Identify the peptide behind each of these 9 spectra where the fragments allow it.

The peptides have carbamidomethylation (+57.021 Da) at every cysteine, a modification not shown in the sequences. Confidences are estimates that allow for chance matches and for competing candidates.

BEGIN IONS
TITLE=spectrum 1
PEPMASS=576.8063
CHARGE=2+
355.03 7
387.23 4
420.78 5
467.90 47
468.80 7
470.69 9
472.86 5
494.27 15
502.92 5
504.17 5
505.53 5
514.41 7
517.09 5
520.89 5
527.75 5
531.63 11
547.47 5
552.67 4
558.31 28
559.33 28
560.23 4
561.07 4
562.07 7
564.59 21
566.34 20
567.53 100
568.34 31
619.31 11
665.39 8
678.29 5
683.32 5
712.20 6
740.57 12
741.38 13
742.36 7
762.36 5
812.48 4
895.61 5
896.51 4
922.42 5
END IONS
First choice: no confident match

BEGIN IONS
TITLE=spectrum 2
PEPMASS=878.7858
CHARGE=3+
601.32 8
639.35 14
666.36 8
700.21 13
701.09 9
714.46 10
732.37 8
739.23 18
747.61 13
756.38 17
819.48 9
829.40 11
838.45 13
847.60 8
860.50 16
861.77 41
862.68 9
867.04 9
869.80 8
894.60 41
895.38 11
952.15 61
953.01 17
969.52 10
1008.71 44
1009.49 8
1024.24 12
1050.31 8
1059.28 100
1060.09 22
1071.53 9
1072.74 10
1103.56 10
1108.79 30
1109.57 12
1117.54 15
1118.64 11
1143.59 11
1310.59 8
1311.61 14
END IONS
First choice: FSALVTLDPVDGPSSSSISKPQM(ox)VR - 90%
PTMs: oxidation on M23 | Molecular formula: C114H188N30O39S | Mass error: -0.6 ppm | Stretches of unproven order: F1-L4, P9-D11, G12-S14, S15-I18, S19-R25
Ion assignments:
601.32 b6-H2O
700.21 b14 2+
714.46 b7-H2O
732.37 b7
739.23 y14 2+
756.38 y6-H2O
819.48 a8
829.40 b8-H2O
847.60 b8
861.77 y7
862.68 y7 isotope
894.60 y17 2+
952.15 y18 2+
1008.71 y19 2+
1059.28 y20 2+
1108.79 y21 2+

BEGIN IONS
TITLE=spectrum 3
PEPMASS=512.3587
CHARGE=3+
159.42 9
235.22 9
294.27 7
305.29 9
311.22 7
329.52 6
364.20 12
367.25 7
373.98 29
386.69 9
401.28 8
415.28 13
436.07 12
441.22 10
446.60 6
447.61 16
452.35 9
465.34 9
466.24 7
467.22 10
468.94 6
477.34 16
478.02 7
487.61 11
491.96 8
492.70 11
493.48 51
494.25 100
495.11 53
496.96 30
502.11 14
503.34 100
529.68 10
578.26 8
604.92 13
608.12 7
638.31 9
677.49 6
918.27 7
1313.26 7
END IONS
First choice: none found

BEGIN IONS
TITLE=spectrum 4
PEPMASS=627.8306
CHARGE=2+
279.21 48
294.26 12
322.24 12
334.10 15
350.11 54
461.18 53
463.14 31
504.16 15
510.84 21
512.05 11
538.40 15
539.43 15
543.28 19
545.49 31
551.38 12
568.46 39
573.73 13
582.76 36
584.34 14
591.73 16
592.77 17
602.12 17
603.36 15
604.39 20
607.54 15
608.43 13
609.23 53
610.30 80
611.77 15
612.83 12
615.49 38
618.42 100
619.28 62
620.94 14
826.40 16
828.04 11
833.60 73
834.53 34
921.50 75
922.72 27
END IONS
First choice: unassigned

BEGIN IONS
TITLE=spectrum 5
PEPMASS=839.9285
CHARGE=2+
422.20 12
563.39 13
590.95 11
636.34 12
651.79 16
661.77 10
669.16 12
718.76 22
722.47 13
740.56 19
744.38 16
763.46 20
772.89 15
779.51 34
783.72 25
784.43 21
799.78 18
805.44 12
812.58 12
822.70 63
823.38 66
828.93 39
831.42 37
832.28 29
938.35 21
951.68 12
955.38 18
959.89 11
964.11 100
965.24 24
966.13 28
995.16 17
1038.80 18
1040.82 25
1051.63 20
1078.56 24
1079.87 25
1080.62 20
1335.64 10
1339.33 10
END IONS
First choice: no reliable match

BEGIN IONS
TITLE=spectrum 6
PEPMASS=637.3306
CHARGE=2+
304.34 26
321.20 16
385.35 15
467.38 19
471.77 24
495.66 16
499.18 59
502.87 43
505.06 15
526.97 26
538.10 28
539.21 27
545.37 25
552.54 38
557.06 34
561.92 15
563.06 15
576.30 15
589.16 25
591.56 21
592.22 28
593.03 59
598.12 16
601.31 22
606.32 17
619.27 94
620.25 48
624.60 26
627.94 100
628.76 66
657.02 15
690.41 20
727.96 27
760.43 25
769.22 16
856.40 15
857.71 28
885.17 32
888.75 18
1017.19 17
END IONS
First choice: not identified

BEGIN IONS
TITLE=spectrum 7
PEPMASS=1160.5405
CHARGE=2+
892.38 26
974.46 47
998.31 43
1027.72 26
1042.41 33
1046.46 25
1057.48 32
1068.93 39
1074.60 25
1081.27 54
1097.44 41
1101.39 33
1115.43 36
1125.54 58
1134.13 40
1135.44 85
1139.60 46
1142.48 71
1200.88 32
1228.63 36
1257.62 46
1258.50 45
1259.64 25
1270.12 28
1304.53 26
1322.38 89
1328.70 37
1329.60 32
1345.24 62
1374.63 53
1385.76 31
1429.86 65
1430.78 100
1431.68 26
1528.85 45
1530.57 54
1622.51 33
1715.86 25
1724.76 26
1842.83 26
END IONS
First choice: EVM(ox)STDLVTASIDSSYEESLK - 90%
PTMs: oxidation on M3 | Molecular formula: C97H158N22O41S | Mass error: -0.5 ppm | Stretches of unproven order: E1-L7, S11-I12, D13-Y16, E17-K21
Ion assignments:
974.46 b9-H2O
1046.46 y19 2+ or b10-NH3
1057.48 y9
1257.62 y11
1258.50 y11 isotope
1328.70 y12
1329.60 y12 isotope
1429.86 y13
1528.85 y14
1715.86 b16

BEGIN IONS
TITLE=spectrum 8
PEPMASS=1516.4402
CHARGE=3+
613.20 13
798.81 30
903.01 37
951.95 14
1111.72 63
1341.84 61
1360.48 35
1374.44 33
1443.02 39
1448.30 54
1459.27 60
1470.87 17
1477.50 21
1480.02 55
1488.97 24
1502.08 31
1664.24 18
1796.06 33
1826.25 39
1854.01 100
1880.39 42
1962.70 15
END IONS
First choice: unidentified

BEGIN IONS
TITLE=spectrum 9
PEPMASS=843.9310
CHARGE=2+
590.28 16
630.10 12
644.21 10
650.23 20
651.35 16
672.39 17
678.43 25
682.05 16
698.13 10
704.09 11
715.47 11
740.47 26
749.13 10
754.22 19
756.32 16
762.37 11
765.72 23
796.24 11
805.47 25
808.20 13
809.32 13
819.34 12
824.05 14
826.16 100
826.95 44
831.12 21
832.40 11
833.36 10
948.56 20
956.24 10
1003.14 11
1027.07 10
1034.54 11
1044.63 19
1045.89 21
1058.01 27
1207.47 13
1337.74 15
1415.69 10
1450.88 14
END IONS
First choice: unknown

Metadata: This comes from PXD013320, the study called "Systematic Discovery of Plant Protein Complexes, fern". The sample under study is from Ceratopteris richardii. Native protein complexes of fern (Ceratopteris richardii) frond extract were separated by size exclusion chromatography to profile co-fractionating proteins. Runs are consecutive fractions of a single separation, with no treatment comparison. Peptides were produced with trypsin as the protease. The experiment used Orbitrap Fusion as its mass spectrometer. Low-resolution MS/MS; allow 0.5 m/z on fragment masses.